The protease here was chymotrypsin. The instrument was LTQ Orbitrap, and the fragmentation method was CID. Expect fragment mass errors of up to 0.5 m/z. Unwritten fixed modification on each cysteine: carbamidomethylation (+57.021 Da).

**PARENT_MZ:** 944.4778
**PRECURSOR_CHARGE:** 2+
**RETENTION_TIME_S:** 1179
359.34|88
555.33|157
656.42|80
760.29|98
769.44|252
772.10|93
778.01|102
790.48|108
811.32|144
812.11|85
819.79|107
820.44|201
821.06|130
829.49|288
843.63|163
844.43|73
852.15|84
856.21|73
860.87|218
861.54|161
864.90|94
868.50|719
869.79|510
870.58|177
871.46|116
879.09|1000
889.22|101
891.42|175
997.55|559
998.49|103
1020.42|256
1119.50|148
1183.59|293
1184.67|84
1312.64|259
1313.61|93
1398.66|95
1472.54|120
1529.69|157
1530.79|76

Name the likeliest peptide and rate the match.
TTRPVTLVEGEECGQVL - 0.99

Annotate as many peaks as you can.
b16^2+ = 879.09 | b8 = 868.50 | b9 = 997.55 | b11 = 1183.59 | b15^2+ = 829.49 | b12 = 1312.64 | y9 = 1020.42 | b7 = 769.44 | y8 = 891.42 | y15^2+ = 843.63 | b5 = 555.33 | y14 or b14 = 1529.69 | y10 = 1119.50 | b13 = 1472.54 | b9 isotope = 998.49 | b12 isotope = 1313.61 | y3 or b3 = 359.34 | b11 isotope = 1184.67 | b6 = 656.42

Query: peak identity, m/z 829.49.
m/z 829.49 is identified as b15^2+, representing the first 15 residues (TTRPVTLVEGEECGQ), charge 2+.

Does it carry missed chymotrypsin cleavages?
1, located after L7.